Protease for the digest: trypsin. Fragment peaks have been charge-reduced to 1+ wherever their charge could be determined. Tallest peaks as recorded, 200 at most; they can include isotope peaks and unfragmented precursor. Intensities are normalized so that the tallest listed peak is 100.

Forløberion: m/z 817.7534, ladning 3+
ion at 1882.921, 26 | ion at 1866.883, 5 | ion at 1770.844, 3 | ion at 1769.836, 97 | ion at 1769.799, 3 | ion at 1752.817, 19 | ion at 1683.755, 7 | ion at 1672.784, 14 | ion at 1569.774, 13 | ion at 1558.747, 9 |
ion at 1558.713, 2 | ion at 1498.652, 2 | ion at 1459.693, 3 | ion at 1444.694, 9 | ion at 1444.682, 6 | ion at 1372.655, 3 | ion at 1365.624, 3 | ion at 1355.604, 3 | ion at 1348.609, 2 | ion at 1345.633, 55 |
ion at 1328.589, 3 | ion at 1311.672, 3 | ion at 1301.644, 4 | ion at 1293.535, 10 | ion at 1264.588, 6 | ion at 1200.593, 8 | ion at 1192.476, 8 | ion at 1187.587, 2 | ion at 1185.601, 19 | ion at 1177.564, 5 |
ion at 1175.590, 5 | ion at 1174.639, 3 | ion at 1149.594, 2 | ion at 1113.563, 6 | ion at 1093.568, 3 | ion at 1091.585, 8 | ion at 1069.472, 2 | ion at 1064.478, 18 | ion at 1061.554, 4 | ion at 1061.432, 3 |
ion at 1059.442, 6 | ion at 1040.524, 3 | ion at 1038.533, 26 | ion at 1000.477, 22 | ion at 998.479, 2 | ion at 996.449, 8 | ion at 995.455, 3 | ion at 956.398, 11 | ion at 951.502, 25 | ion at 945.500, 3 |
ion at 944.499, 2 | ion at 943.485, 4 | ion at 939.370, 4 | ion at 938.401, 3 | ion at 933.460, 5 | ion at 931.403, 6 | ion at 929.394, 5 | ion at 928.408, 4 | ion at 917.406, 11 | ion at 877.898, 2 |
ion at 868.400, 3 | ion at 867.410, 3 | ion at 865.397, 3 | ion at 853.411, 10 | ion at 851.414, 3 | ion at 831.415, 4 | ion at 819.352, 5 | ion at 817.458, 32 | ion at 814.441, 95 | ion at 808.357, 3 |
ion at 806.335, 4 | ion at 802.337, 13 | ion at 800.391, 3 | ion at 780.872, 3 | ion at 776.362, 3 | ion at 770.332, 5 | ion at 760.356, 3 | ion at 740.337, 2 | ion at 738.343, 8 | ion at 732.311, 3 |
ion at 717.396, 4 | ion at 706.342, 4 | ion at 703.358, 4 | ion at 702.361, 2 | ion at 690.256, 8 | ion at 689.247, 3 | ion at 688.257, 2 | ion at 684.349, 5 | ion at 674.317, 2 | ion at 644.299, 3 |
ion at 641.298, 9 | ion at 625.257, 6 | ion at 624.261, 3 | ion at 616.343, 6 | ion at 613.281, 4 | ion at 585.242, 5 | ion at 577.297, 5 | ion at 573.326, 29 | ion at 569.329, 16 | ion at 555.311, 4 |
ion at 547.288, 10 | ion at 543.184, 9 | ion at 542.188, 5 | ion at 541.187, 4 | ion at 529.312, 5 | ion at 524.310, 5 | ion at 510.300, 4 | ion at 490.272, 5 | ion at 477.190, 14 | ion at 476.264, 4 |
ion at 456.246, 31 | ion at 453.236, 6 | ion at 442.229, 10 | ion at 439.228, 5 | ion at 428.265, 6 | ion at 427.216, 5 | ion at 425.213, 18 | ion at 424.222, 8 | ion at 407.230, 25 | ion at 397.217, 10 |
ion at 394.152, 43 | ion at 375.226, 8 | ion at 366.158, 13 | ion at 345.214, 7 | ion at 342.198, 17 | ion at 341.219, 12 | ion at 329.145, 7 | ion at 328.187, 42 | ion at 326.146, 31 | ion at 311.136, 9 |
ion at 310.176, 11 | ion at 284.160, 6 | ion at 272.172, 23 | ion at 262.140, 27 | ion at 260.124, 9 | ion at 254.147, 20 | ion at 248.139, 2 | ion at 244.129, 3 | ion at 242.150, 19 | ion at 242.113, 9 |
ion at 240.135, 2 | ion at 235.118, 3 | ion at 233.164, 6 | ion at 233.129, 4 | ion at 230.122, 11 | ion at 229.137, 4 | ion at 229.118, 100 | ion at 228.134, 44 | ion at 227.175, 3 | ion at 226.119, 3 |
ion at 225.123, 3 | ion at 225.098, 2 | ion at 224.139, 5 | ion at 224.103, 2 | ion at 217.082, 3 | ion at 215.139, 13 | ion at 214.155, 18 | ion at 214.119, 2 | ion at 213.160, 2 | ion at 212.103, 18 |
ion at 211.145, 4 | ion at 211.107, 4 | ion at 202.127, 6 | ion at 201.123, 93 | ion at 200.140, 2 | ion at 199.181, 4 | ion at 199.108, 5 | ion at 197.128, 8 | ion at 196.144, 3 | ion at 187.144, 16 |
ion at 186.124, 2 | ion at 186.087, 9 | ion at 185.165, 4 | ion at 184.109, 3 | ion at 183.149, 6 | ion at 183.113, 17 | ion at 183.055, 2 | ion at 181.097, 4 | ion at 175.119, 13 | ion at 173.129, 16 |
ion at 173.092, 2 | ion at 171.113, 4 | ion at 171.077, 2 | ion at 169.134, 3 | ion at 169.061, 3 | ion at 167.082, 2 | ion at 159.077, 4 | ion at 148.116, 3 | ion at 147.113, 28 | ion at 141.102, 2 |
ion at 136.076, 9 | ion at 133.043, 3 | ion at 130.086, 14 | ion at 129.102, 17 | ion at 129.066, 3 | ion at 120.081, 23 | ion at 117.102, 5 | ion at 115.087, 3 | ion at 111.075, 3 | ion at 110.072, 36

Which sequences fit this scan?
DLVQILPNNVC[+57.0215]FSHPTSTGVPR, probability 99%

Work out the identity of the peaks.
  110.072 imm H
  111.075 imm H 13C
  120.081 imm F
  133.043 imm C(cam)
  159.077 internal TG
  169.134 internal VP-CO
  171.113 internal PT-CO
  175.119 y1
  181.097 internal PT-H2O
  183.149 internal LP-CO
  184.109 internal PN-CO
  185.165 internal LV-CO
  186.124 y3++
  197.128 internal VP
  199.108 internal PT
  199.181 internal IL-CO
  200.140 internal VQ-CO
  201.123 a2
  202.127 a2 13C
  211.107 b2-H2O
  211.145 internal LP
  212.103 internal PN
  213.160 internal LV
  214.119 internal NV
  214.155 internal QI-CO
  225.098 internal SH
  227.175 internal IL
  228.134 internal VQ
  229.118 b2
  229.137 internal VQ 13C
  230.122 b2 13C
  235.118 internal HP
  242.150 internal QI
  272.172 y2
  310.176 b3-H2O
  326.146 internal PNN
  328.187 b3
  341.219 internal LVQ
  425.213 internal PNNV
  428.265 y4
  439.228 internal LPNN
  456.246 b4
  529.312 y5
  569.329 b5
  585.242 internal PNNVC[+57.0215]
  616.343 y6
  717.396 y7
  732.311 internal PNNVC[+57.0215]F
  814.441 y8
  933.460 y17-NH3++
  951.502 y9
  1038.533 y10
  1185.601 y11
  1345.633 y12
  1444.694 y13
  1558.747 y14
  1672.784 y15
  1752.817 y16-NH3
  1769.836 y16
  1770.844 y16 13C
  1882.921 y17

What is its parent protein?
RUN and TBC1 domain-containing protein 3 (LOC118262268, A0A2H1VYA1, Spodoptera frugiperda), residues 204 to 225; the same sequence is also encoded elsewhere (other genes: 1).